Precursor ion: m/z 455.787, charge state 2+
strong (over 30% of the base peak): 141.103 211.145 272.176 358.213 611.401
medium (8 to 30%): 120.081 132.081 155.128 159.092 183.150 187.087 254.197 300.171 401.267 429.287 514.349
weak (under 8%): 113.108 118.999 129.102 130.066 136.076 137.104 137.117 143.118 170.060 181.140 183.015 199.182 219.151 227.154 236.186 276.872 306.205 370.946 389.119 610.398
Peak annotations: 155.13 = y1 +K(+8), 254.20 = y2 +V, 401.27 = y3 +F, 514.35 = y4 +L, 611.40 = y5 +P, 306.21 = y5++, 300.17 = b2 +LW, 137.12 = y1-H2O, 236.19 = y2-H2O, 272.18 = a2, 183.15 = internal-PL-CO, 211.15 = internal-PL, 358.21 = internal-PLF, 120.08 = immonium F, 159.09 = immonium W
Match: LWPLFVK(+8) [98%]
PTMs: a heavy SILAC label on K7 | Bonds covered: 5 of 6 | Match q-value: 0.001 | Protein: Telomere-associated protein RIF1 (RIF1, Q5UIP0) | Residues: 252-258 | Organism: Homo sapiens | Neutral mass: 909.559 Da | Order not shown by the fragments: L1-W2

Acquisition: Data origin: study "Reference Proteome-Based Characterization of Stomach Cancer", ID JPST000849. This sample is of Homo sapiens origin. The sample: strain: SNU-1; material: cells; health: stomach cancer; fraction: fraction 7. For digestion, trypsin was used. Fragment spectra were generated by HCD and measured on Q Exactive.